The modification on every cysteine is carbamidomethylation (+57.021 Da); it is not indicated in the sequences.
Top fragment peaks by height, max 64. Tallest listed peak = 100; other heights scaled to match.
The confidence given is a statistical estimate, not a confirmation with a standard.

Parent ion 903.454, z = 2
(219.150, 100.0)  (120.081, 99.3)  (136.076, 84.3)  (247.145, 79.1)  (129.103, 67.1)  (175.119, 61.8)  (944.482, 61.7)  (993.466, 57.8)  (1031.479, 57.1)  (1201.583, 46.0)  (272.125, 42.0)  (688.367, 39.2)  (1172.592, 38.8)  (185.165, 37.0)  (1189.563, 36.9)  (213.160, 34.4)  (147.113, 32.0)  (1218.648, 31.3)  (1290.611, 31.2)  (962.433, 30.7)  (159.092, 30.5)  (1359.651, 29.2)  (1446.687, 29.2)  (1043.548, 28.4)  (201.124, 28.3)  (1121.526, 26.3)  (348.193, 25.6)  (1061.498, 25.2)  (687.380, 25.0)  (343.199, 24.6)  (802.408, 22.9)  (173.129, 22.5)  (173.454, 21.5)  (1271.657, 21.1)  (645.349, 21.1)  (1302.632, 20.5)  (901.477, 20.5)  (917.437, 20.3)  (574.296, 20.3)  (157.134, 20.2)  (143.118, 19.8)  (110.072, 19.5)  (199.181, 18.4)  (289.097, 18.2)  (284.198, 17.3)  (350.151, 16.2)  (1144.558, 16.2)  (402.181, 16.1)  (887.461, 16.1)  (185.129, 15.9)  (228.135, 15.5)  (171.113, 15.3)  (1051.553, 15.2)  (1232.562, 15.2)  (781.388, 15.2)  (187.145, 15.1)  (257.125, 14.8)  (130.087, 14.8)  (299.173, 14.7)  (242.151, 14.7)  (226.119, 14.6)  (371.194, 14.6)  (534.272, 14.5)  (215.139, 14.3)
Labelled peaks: 219.150 -> a2+; 120.081 -> Imm-F; 247.145 -> b2+; 175.119 -> y1+; 1031.479 -> y9+; 1201.583 -> y11+; 1359.651 -> y13+; 1446.687 -> y14+; 687.380 -> y6+; 802.408 -> y7+; 1302.632 -> y12+; 917.437 -> y8+; 574.296 -> y5+; 1144.558 -> y10+
Rank 1: FVLSGTGLNDDLNGVER 99%
Modifications: none
Monoisotopic mass: 1804.8955 Da
Bond coverage: 12 of 16
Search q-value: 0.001
Specificity: one end was not made by the enzyme
Order not fixed by the main ion series: F1-V2, N13-E16

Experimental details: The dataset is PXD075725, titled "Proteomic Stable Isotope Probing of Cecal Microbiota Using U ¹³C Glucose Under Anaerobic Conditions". The sample: organism: mouse cecal microbiota; treatment: 100% U-13C glucose labelling; medium: deoxygenated M9 medium with 0.3 g/L sodium thioglycolate; setting: anaerobic incubation. Proteins were digested with trypsin. Instrument = Orbitrap Fusion Lumos; fragmentation = HCD.